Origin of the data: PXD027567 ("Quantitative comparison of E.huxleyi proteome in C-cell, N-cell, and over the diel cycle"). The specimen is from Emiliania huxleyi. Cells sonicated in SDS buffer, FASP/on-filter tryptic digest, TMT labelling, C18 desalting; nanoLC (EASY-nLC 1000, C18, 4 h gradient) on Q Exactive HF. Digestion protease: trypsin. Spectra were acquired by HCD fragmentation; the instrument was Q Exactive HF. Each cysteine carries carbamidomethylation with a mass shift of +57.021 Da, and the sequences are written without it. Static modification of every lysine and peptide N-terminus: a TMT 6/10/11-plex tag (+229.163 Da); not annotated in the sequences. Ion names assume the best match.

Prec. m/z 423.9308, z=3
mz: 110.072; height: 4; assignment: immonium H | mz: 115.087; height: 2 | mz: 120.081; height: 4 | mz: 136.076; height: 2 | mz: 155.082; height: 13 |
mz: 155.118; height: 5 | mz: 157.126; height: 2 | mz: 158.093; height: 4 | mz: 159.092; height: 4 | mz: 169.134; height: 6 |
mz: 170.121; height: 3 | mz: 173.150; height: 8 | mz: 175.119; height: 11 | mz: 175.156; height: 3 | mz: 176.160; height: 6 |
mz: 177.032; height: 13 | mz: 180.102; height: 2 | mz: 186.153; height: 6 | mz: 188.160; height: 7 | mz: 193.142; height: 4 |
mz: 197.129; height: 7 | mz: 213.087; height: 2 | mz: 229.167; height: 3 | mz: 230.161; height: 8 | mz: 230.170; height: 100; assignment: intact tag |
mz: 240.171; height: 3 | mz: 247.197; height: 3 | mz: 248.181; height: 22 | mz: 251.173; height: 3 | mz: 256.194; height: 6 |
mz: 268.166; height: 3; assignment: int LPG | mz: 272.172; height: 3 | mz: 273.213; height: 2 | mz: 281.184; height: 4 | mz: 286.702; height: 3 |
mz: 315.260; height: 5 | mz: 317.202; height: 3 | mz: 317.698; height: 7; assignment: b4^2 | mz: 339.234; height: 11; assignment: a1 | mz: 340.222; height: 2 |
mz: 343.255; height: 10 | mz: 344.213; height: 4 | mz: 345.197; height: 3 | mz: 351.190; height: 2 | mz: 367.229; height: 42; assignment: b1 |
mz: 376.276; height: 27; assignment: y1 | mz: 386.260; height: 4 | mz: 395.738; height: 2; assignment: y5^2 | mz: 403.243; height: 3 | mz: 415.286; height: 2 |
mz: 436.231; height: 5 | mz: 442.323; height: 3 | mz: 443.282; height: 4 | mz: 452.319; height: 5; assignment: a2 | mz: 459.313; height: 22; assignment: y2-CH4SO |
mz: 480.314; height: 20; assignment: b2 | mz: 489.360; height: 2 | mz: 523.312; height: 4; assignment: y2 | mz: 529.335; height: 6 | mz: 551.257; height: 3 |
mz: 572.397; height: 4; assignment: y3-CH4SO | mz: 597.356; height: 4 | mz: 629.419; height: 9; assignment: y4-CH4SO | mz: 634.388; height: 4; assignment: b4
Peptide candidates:
* HLPGLM[Oxidation]K (prob. 99%)
Mods: oxidation on M6
Chemical formula: C52[13C]8H102N12[15N]2O13S
Calculated monoisotopic mass: 1268.7681 Da
Share of listed intensity explained: 52%
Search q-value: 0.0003
Residues the ladder does not order: P3-G4